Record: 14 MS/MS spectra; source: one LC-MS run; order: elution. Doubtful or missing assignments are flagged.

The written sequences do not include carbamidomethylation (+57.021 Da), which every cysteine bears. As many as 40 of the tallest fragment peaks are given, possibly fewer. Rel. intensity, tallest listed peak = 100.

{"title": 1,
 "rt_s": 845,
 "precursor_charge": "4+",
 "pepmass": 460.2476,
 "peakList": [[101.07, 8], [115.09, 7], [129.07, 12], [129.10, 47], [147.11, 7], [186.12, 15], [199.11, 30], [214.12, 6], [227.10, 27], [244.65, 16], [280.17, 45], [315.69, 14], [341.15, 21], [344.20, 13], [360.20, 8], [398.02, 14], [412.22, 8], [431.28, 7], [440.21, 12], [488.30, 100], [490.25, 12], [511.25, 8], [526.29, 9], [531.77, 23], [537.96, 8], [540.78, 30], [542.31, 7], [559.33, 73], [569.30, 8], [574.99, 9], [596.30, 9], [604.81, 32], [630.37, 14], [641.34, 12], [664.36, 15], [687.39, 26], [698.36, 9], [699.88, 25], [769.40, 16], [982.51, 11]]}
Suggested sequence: PENVAPRSGATAGAAGGR(+14.02)GK
Reliability: good
Chemical formula: C75H128N28O26
Bonds covered: 12 of 19
Fragment matches: 101.07 (internal GA-CO) | 129.07 (internal GA) | 129.10 (y1-H2O) | 147.11 (y1) | 186.12 (y2-H2O) | 199.11 (a2) | 214.12 (internal NV) | 227.10 (b2) | 244.65 (y5^2) | 280.17 (y6^2) | 315.69 (y7^2) | 341.15 (b3) | 344.20 (y8^2) | 412.22 (a4) | 431.28 (y4) | 440.21 (b4) | 488.30 (y5) | 490.25 (b10^2) | 511.25 (b5) | 531.77 (b11-H2O^2) | 537.96 (y18^3) | 540.78 (b11^2) | 542.31 (y6-NH3) | 559.33 (y6) | 596.30 (b13-NH3^2) | 604.81 (b13^2) | 630.37 (y7) | 664.36 (y15^2) | 687.39 (y8) | 699.88 (y16^2)

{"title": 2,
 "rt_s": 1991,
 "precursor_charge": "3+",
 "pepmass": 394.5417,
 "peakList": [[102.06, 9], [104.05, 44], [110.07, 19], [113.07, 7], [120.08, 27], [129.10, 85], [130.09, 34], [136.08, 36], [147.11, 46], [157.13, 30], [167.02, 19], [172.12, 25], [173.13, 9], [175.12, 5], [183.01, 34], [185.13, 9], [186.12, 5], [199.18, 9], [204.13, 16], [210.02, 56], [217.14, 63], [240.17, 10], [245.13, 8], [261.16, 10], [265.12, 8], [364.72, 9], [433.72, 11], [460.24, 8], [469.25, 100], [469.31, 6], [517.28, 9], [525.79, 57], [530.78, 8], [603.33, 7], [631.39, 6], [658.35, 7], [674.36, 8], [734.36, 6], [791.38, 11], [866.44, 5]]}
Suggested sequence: MLATRNFSGGK
Reliability: firm
Chemical formula: C50H84N16O15S
Bonds covered: 6 of 10
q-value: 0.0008
Fragment matches: 104.05 (immonium M) | 120.08 (immonium F) | 129.10 (y1-H2O) | 130.09 (y1-NH3) | 147.11 (y1) | 157.13 (internal LA-CO) | 185.13 (internal LA) | 186.12 (y2-H2O) | 204.13 (y2) | 217.14 (a2) | 245.13 (b2) | 261.16 (y3) | 433.72 (y8^2) | 460.24 (y9-H2O^2) | 469.25 (y9^2) | 517.28 (y10-NH3^2) | 525.79 (y10^2)

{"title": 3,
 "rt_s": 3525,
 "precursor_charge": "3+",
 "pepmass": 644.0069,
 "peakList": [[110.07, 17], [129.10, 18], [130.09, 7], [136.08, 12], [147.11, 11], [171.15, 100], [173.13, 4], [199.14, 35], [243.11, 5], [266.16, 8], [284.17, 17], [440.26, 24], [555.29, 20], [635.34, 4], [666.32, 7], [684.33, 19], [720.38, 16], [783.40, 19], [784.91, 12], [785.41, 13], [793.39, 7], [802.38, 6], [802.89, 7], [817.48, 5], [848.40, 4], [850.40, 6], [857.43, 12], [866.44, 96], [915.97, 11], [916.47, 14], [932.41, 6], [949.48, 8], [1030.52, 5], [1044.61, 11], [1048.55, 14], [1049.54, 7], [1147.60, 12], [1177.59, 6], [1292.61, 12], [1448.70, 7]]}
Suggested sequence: VVYEVRSGGTVVEN(+0.98)GVHK
Reliability: firm
Chemical formula: C84H136N24O28
Bonds covered: 11 of 17
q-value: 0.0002
Fragment matches: 110.07 (immonium H) | 129.10 (y1-H2O) | 130.09 (y1-NH3) | 136.08 (immonium Y) | 147.11 (y1) | 171.15 (a2) | 199.14 (b2) | 266.16 (y2-H2O) | 284.17 (y2) | 440.26 (y4) | 555.29 (y5) | 666.32 (y6-H2O) | 684.33 (y6) | 720.38 (y14^2) | 783.40 (y7) | 784.91 (y15^2) | 785.41 (y15^2+i) | 857.43 (y16-H2O^2) | 866.44 (y16^2) | 915.97 (y17^2) | 916.47 (y17^2+i) | 1048.55 (b10) | 1147.60 (b11)

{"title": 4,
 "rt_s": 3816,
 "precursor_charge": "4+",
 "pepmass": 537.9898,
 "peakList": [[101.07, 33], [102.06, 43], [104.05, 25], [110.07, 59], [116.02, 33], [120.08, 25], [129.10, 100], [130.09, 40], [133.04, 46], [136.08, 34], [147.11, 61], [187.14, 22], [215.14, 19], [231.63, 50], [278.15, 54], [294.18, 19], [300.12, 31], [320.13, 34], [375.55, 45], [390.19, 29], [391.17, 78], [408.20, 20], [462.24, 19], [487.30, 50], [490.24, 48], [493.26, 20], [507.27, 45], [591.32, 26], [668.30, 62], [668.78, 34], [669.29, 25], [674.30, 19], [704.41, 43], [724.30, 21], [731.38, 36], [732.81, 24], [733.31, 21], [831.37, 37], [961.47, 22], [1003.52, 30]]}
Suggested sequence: QAHAVCQQEQHYFNEMK picked at isotope +1
Reliability: good
Chemical formula: C91H134N28O29S2
Bonds covered: 6 of 16
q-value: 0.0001
Fragment matches: 101.07 (a1) | 102.06 (immonium E) | 104.05 (immonium M) | 110.07 (immonium H) | 120.08 (immonium F) | 129.10 (y1-H2O) | 130.09 (y1-NH3) | 133.04 (immonium C(cam)) | 136.08 (immonium Y) | 147.11 (y1) | 278.15 (y2) | 320.13 (b3-NH3) | 390.19 (b4-H2O) | 391.17 (b4-NH3) | 408.20 (b4) | 490.24 (b5-NH3) | 507.27 (b5) | 668.30 (y5) | 668.78 (y10-NH3^2) | 732.81 (y11-NH3^2) | 831.37 (y6)

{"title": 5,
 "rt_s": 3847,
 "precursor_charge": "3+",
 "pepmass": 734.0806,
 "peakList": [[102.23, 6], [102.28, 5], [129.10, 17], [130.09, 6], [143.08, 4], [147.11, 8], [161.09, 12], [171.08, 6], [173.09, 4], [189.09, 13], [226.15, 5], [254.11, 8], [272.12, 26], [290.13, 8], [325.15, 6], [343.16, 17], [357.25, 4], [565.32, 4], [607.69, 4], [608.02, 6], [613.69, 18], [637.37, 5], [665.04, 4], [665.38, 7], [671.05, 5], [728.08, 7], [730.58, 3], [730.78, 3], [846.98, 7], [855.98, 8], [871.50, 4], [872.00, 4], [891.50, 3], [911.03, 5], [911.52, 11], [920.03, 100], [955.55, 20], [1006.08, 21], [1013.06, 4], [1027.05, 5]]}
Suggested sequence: TSTAPAASPNVRRLEYKPIK picked at isotope +1
Reliability: good
Chemical formula: C97H163N29O29
Bonds covered: 6 of 19
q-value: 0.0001
Fragment matches: 129.10 (y1-H2O) | 130.09 (y1-NH3) | 143.08 (internal AA) | 147.11 (y1) | 161.09 (a2) | 171.08 (b2-H2O) | 173.09 (internal TA) | 189.09 (b2) | 226.15 (internal KP) | 272.12 (b3-H2O) | 290.13 (b3) | 343.16 (b4-H2O) | 357.25 (y3) | 637.37 (y17^3) | 671.05 (y18^3) | 871.50 (y15^2) | 872.00 (y15^2+i) | 911.03 (y16-H2O^2) | 911.52 (y16-NH3^2) | 920.03 (y16^2) | 955.55 (y17^2) | 1006.08 (y18^2) | 1027.05 (b19^2)

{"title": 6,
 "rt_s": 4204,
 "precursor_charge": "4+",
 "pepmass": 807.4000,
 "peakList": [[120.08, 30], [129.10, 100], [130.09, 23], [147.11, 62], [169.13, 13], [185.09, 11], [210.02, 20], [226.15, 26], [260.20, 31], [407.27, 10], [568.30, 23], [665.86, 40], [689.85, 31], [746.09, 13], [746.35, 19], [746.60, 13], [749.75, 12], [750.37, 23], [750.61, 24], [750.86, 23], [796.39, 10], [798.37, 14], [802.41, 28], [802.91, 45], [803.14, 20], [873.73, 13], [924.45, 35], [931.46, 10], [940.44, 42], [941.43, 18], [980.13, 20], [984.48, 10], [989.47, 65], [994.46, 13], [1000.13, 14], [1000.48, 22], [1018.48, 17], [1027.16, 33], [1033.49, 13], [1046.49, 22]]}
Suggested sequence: VKPPRPRAPESDTGDEDQDQERDTVFLK picked at isotope +1
Reliability: good
Chemical formula: C136H217N41O50
Bonds covered: 9 of 27
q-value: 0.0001
Fragment matches: 120.08 (immonium F) | 129.10 (y1-H2O) | 130.09 (y1-NH3) | 147.11 (y1) | 226.15 (internal KP) | 260.20 (y2) | 407.27 (y3) | 568.30 (y9^2) | 665.86 (b12^2) | 689.85 (y11^2) | 802.41 (b15^2) | 802.91 (precursor-NH3^4) | 873.73 (b23^3) | 924.45 (b17^2) | 940.44 (b25^3) | 989.47 (b26^3) | 1000.13 (y26^3) | 1027.16 (b27^3)

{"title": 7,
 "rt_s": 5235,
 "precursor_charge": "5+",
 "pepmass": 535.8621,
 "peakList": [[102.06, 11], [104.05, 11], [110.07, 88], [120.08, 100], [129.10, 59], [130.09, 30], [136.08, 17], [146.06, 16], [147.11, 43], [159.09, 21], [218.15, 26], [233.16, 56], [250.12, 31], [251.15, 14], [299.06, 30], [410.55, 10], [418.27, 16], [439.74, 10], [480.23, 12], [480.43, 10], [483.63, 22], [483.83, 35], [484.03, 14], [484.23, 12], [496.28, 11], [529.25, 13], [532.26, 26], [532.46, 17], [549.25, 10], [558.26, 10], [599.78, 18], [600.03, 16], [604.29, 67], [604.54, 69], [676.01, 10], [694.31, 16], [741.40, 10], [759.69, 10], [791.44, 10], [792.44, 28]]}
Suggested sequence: FLHQERMDVCETHLHWHTVAK picked at isotope +1
Reliability: good
Chemical formula: C118H176N36O32S2
Bonds covered: 10 of 20
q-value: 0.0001
Fragment matches: 102.06 (immonium E) | 104.05 (immonium M) | 110.07 (immonium H) | 120.08 (immonium F) | 129.10 (y1-H2O) | 130.09 (y1-NH3) | 147.11 (y1) | 159.09 (immonium W) | 218.15 (y2) | 233.16 (a2) | 251.15 (internal LH) | 410.55 (y10^3) | 418.27 (y4) | 439.74 (y7^2) | 483.63 (y19^5) | 483.83 (y19^5+i) | 484.03 (y19^5+2i) | 484.23 (y19^5+3i) | 496.28 (y8^2) | 529.25 (b8^2) | 532.26 (precursor-NH3^5) | 532.46 (precursor-NH3^5+i) | 741.40 (y6) | 759.69 (y18^3)

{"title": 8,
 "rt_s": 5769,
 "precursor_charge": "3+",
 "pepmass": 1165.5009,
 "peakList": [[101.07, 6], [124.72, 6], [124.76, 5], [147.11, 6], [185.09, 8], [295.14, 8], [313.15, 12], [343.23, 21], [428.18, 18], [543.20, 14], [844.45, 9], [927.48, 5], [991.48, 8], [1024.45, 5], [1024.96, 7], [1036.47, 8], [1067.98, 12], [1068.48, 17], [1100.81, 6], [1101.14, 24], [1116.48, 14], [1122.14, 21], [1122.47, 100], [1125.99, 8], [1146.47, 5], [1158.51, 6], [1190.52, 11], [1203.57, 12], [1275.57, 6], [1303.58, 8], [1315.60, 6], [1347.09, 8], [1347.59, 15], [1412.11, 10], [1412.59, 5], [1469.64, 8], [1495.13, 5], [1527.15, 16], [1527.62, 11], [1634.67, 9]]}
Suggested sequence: GAPSQDDESGGIEDSPDRGACSTPDM(+15.99)PQFEPVK picked at isotope +2
Reliability: good
Chemical formula: C142H218N40O59S2
Bonds covered: 10 of 32
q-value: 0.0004
Fragment matches: 101.07 (a2) | 147.11 (y1) | 295.14 (b4-H2O) | 313.15 (b4) | 343.23 (y3) | 428.18 (internal PSQD) | 543.20 (internal PSQDD) | 844.45 (y7) | 991.48 (y8) | 1067.98 (y19^2) | 1068.48 (y19^2+i) | 1116.48 (y20-H2O^2) | 1122.14 (y31^3) | 1122.47 (y31^3+i) | 1203.57 (y10) | 1303.58 (y24^2) | 1347.09 (y25^2) | 1347.59 (y25^2+i)

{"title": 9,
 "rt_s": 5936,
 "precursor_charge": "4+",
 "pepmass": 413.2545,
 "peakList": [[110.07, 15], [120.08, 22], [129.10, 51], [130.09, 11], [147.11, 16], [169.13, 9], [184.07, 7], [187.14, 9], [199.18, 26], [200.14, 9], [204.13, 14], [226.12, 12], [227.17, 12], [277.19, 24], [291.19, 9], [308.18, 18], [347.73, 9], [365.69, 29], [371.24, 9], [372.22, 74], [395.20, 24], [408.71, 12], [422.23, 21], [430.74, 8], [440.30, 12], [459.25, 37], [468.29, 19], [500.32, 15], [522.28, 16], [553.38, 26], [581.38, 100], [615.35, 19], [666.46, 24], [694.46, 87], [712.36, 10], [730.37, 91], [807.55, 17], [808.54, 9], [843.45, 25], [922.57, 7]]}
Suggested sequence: ITRPLLLLN(+0.98)DKPAGK
Reliability: firm
Chemical formula: C75H132N20O21
Bonds covered: 11 of 14
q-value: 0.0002
Fragment matches: 129.10 (y1-H2O) | 130.09 (y1-NH3) | 147.11 (y1) | 187.14 (a2) | 199.18 (internal LL-CO) | 204.13 (y2) | 226.12 (internal PAG) | 227.17 (internal LL) | 291.19 (b5^2) | 308.18 (y6^2) | 347.73 (b6^2) | 365.69 (y7^2) | 371.24 (b3) | 372.22 (y4) | 422.23 (y8^2) | 440.30 (a4) | 468.29 (b4) | 500.32 (y5) | 553.38 (a5) | 581.38 (b5) | 615.35 (y6) | 666.46 (a6) | 694.46 (b6) | 712.36 (y7-H2O) | 730.37 (y7) | 807.55 (b7) | 843.45 (y8)

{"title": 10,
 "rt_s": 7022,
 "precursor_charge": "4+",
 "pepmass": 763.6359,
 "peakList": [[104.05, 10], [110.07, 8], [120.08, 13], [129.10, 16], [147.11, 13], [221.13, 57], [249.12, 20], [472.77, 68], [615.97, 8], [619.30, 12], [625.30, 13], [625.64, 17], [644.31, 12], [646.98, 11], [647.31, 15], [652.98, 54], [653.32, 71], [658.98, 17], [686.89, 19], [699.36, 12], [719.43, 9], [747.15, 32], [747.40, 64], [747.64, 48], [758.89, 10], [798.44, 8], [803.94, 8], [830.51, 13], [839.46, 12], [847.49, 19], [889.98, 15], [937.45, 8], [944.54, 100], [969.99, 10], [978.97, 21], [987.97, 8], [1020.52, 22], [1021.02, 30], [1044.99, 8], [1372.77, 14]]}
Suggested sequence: FSSHTEAQAAIHALHGSQTMPGASSSLVVK picked at isotope +2
Reliability: tentative
Fragment matches: 104.05 (immonium M) | 110.07 (immonium H) | 120.08 (immonium F) | 129.10 (y1-H2O) | 147.11 (y1) | 472.77 (y10^2) | 625.30 (b18^3) | 625.64 (b18^3+i) | 658.98 (b19^3) | 719.43 (y7) | 847.49 (y9) | 937.45 (b18^2) | 944.54 (y10) | 978.97 (b19-H2O^2) | 987.97 (b19^2)

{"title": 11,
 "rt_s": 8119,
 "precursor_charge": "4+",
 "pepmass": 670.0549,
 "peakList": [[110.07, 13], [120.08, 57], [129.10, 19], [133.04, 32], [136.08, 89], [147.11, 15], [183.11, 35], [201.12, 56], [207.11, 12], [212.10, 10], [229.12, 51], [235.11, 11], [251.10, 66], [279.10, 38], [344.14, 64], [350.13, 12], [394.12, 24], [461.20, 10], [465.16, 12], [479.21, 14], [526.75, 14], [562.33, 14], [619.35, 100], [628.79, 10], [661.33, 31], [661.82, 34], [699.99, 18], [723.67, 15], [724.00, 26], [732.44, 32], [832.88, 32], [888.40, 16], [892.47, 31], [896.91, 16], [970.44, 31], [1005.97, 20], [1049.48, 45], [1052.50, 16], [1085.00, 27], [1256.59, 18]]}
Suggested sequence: LDDYASAFQGHDVGFCCLGTTRGK picked at isotope +2
Reliability: firm
Chemical formula: C114H171N33O38S2
Bonds covered: 15 of 23
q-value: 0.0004
Fragment matches: 110.07 (immonium H) | 120.08 (immonium F) | 129.10 (y1-H2O) | 133.04 (immonium C(cam)) | 136.08 (immonium Y) | 147.11 (y1) | 201.12 (a2) | 207.11 (internal YA-CO) | 229.12 (b2) | 235.11 (internal YA) | 251.10 (internal DY-CO) | 279.10 (internal DY) | 344.14 (b3) | 350.13 (internal DYA) | 394.12 (internal DDY) | 465.16 (internal DDYA) | 526.75 (y9^2) | 562.33 (y5) | 619.35 (y6) | 628.79 (y11^2) | 699.99 (y19^3) | 723.67 (y20^3) | 724.00 (y20^3+i) | 732.44 (y7) | 832.88 (y15^2) | 888.40 (y16-NH3^2) | 892.47 (y8) | 896.91 (y16^2) | 970.44 (y17^2) | 1005.97 (y18^2) | 1049.48 (y19^2) | 1052.50 (y9) | 1085.00 (y20^2) | 1256.59 (y11)

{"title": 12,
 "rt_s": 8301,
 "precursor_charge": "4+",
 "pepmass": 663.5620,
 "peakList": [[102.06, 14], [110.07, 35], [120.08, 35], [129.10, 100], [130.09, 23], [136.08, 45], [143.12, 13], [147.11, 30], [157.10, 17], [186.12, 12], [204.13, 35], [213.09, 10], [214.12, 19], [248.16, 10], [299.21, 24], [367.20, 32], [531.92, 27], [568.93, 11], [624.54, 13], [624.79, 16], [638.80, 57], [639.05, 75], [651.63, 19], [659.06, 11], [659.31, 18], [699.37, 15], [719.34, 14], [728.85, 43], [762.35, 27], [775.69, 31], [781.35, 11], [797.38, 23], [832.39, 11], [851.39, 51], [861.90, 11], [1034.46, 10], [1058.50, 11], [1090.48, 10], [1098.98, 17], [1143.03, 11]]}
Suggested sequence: FSPDLWGVSVCTVDGQRHSTGDTK picked at isotope +2
Reliability: tentative
Fragment matches: 110.07 (immonium H) | 120.08 (immonium F) | 129.10 (y1-H2O) | 130.09 (y1-NH3) | 147.11 (y1) | 248.16 (y2) | 781.35 (y14^2)

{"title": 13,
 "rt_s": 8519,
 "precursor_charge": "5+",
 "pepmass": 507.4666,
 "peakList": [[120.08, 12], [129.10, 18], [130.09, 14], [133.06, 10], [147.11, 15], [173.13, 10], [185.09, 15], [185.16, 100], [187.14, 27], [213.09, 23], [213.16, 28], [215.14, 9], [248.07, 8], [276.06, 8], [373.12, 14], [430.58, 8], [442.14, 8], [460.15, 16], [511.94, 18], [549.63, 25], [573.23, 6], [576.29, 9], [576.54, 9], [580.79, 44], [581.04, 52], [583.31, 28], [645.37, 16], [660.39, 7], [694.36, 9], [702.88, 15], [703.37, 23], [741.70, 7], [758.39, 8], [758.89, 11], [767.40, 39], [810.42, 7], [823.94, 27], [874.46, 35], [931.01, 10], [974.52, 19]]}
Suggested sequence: VIPDCSLTLEDFLRYRHQAAK picked at isotope +1
Reliability: firm
Chemical formula: C112H178N32O33S
Bonds covered: 11 of 20
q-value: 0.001
Fragment matches: 120.08 (immonium F) | 129.10 (y1-H2O) | 130.09 (y1-NH3) | 147.11 (y1) | 185.09 (internal PD-CO) | 185.16 (a2) | 187.14 (internal LT-CO) | 213.09 (internal PD) | 213.16 (b2) | 215.14 (internal LT) | 248.07 (internal CS) | 276.06 (internal DC) | 373.12 (internal PDC) | 430.58 (y10^3) | 460.15 (internal PDCS) | 511.94 (y12^3) | 549.63 (y13^3) | 573.23 (internal PDCSL) | 583.31 (y14^3) | 645.37 (y10^2) | 694.36 (y11-NH3^2) | 702.88 (y11^2) | 703.37 (y17^3) | 741.70 (y18^3) | 758.39 (y12-H2O^2) | 758.89 (y12-NH3^2) | 767.40 (y12^2) | 823.94 (y13^2) | 874.46 (y14^2) | 931.01 (y15^2) | 974.52 (y16^2)

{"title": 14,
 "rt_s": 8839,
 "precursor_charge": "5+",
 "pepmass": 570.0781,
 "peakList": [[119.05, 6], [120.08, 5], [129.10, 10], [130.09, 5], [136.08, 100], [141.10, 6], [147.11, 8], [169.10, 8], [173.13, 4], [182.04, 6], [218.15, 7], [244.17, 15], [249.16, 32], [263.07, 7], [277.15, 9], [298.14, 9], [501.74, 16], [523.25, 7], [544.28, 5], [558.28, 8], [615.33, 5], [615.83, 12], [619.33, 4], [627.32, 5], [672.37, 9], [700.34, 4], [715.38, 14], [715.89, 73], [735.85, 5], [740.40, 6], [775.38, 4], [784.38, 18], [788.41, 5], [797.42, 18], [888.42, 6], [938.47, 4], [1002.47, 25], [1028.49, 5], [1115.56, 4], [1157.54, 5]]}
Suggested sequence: DM(+15.99)IIRGGENIYPAELEDFFHTHPK picked at isotope +1
Reliability: firm
Chemical formula: C128H189N33O39S
Bonds covered: 12 of 23
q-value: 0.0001
Fragment matches: 120.08 (immonium F) | 129.10 (y1-H2O) | 130.09 (y1-NH3) | 136.08 (immonium Y) | 141.10 (internal PA-CO) | 147.11 (y1) | 169.10 (internal PA) | 244.17 (y2) | 249.16 (internal IY-CO) | 263.07 (b2) | 277.15 (internal IY) | 298.14 (internal PAE) | 501.74 (b9^2) | 523.25 (y13^3) | 558.28 (b10^2) | 619.33 (y5) | 700.34 (y11^2) | 735.85 (y12^2) | 775.38 (y13-H2O^2) | 784.38 (y13^2) | 888.42 (b8) | 938.47 (b9-CH4SO) | 1002.47 (b9) | 1028.49 (y8) | 1115.56 (b10) | 1157.54 (y9)

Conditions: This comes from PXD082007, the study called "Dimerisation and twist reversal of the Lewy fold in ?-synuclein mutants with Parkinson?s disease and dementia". The material is from Homo sapiens. Sample details: material: brain; extract: sarkosyl-insoluble fraction; clinical group: Parkinson's disease; method: label-free LC-MS/MS, Q Exactive Plus. Proteins were digested with trypsin. How were the ions fragmented? By HCD.